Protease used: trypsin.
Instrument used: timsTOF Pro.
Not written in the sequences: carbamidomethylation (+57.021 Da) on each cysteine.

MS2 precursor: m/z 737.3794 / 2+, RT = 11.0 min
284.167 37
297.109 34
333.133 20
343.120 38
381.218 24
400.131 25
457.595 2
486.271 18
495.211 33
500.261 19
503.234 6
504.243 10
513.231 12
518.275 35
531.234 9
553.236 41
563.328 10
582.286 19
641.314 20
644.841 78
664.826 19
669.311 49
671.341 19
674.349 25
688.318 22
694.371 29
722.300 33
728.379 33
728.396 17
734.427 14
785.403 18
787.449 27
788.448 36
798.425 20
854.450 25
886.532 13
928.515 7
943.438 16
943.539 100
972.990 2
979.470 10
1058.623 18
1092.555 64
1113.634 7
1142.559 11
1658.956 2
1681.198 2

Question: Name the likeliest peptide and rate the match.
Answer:
1. SSGEGIGVIGVHPHK - 90%

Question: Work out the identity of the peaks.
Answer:
mz,ion
284.167,y2 +HK
381.218,y3 +P
518.275,y4 +H
787.449,y7 +IGV
886.532,y8 +V
943.539,y9 +G
1113.634,y11 +GI
531.234,b6
343.120,b4-H2O
513.231,b6-H2O
669.311,b8-H2O
728.379,precursor-H2O(2+)

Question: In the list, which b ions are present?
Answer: b6.

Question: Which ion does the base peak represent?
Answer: The identity of the m/z 943.539 peak is y9: the last 9 residues (GVIGVHPHK), charge 1+.

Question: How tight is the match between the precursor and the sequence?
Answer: Computed m/z 737.3941, giving -19.9 ppm error.

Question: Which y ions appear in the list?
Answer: y2, y3, y4, y7, y8, y9 and y11.